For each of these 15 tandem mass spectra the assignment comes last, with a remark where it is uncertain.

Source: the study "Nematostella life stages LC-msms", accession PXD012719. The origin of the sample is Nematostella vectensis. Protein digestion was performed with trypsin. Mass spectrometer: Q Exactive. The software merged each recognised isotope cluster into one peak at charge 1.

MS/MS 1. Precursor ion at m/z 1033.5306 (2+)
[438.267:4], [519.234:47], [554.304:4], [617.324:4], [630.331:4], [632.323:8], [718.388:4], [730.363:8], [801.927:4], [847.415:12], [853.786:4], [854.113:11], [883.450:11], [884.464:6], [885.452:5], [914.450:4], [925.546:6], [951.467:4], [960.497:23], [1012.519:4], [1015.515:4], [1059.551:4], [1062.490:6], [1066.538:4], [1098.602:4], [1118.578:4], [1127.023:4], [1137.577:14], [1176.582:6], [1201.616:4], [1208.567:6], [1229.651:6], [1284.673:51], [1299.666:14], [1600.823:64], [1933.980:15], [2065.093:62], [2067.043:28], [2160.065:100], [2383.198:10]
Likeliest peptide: no confident match

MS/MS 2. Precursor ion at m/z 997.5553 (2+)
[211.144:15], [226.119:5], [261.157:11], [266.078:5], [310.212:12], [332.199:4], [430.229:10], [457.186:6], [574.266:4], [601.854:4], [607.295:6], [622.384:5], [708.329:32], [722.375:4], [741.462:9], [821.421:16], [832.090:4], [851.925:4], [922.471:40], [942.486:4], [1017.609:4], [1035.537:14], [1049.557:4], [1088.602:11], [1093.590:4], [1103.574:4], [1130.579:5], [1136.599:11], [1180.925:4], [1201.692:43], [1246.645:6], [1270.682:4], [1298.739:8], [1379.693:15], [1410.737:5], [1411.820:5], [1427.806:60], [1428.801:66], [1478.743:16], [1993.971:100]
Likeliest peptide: unknown

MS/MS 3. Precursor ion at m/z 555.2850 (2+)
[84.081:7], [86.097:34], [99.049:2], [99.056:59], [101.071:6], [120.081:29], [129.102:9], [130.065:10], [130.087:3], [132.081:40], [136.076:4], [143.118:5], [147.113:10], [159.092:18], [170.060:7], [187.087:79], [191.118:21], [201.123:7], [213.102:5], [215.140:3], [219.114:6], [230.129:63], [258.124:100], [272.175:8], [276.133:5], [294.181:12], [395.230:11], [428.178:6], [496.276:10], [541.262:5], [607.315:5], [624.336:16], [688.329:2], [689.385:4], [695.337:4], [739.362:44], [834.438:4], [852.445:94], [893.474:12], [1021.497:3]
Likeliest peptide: no reliable match

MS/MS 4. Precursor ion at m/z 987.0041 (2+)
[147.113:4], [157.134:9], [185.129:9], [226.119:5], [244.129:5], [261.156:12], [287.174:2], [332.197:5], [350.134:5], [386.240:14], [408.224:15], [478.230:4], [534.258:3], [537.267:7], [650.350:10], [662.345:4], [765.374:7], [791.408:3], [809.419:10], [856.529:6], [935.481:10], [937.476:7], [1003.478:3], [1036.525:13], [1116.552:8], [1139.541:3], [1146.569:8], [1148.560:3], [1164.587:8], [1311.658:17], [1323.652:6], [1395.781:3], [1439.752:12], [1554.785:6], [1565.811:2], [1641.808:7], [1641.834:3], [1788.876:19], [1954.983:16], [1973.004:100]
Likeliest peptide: DTGLHYKGMTKPPQSGQK
Estimated confidence: unlikely
Competing matches: n/a
Peak identities:
  1973.004 precursor
  1311.658 b(12)-H2O
  1641.808 b(15)
  1554.785 b(14)
  332.197 y(3)
  147.113 y(1)
  1003.478 b(9)

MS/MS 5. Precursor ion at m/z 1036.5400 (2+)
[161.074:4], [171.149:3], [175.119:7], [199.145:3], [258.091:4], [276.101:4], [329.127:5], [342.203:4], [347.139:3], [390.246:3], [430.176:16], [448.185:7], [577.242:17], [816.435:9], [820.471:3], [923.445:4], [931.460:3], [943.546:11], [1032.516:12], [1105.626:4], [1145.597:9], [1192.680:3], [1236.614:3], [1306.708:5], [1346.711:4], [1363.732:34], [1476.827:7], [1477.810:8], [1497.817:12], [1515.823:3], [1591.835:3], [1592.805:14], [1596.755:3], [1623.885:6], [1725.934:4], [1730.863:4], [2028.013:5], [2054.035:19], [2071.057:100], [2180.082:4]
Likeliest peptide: no reliable match

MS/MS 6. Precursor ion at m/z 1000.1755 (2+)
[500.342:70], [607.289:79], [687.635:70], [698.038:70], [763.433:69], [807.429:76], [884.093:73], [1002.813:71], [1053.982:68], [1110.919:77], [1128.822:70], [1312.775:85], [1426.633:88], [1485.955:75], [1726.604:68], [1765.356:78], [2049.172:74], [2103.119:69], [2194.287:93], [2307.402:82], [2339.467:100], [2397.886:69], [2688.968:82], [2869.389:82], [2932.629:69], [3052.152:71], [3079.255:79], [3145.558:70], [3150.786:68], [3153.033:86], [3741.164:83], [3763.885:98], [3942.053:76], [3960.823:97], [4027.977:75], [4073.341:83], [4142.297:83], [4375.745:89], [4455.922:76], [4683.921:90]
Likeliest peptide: unidentified

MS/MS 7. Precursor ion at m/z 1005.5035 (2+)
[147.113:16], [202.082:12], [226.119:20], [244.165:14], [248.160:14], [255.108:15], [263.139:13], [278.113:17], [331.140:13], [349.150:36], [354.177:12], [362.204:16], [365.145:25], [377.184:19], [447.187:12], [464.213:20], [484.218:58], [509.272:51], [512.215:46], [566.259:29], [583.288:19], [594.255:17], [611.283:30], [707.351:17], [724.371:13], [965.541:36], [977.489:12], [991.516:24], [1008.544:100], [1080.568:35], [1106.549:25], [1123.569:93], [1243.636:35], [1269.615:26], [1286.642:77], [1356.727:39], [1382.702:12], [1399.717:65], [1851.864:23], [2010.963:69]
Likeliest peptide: IYQVPM[Oxidation]VDLPNTNGGFTK
Estimated confidence: possible
Competing matches: n/a
Peak identities:
  1286.642 b(11)
  509.272 y(5)
  1269.615 b(11)-NH3
  147.113 y(1)
  248.160 y(2)

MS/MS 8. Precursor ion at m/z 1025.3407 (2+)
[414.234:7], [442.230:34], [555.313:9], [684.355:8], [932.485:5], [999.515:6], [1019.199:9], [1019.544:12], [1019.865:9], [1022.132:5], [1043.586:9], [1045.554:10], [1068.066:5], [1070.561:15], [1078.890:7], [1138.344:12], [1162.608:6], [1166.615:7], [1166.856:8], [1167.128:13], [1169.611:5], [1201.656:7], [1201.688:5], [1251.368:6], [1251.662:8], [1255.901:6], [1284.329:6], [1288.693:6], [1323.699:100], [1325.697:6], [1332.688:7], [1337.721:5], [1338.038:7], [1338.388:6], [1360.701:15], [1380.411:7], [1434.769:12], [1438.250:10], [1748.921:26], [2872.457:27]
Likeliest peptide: not identified

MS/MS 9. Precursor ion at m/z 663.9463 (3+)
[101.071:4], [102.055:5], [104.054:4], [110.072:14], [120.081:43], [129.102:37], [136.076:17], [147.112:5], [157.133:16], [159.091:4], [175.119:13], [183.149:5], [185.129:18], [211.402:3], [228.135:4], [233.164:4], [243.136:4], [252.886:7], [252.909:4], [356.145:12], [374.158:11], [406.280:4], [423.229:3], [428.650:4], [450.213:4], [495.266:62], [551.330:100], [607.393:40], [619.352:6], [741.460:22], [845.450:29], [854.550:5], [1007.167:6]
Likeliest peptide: none found

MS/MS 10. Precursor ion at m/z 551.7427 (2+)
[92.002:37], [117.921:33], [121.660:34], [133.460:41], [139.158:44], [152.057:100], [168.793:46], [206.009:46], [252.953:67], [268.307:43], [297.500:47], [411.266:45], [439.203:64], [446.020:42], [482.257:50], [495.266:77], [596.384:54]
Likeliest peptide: no peptide assigned

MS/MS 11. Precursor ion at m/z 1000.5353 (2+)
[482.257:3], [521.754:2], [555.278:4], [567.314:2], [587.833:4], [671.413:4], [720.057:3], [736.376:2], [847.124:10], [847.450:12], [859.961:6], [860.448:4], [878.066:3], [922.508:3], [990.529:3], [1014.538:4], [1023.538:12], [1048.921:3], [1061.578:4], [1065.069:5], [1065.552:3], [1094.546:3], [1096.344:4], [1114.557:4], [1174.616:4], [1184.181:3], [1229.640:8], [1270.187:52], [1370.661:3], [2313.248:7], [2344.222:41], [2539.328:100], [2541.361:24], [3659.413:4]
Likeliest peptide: no confident match

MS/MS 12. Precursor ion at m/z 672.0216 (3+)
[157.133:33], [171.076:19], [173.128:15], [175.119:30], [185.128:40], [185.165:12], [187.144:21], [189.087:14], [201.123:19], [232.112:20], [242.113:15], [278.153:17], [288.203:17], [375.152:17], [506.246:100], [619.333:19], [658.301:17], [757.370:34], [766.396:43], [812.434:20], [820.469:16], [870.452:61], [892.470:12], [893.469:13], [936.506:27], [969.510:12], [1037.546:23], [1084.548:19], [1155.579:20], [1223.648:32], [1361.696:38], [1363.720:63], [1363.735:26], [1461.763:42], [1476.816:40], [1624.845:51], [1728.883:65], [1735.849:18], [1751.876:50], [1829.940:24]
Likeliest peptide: not identified

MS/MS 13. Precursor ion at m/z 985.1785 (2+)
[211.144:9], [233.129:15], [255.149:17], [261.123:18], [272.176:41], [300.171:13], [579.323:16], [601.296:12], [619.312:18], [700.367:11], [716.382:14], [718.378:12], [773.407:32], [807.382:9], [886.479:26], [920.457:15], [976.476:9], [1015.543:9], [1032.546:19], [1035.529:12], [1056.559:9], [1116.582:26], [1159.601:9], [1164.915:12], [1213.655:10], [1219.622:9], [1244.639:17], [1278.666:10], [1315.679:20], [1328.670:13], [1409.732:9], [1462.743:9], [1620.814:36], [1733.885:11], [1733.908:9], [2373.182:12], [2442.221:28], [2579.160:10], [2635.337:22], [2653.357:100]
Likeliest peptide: unidentified

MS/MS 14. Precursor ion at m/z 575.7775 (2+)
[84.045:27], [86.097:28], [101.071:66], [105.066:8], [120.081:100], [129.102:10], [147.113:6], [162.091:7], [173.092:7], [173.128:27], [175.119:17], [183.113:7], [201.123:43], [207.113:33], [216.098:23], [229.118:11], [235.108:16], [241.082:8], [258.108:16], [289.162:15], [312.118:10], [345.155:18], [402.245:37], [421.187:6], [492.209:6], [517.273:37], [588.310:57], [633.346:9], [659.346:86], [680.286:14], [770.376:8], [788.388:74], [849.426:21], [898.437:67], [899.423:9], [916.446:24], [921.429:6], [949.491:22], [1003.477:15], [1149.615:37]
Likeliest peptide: unknown

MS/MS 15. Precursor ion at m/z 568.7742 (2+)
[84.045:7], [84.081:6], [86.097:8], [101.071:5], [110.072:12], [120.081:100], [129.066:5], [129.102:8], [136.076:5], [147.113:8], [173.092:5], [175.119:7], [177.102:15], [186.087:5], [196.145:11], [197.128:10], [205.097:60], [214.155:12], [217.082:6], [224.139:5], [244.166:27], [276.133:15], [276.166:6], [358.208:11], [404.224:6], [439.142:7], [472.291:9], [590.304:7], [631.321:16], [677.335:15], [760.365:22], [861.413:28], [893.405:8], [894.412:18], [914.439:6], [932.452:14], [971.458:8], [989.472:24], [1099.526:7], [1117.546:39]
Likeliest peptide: no reliable match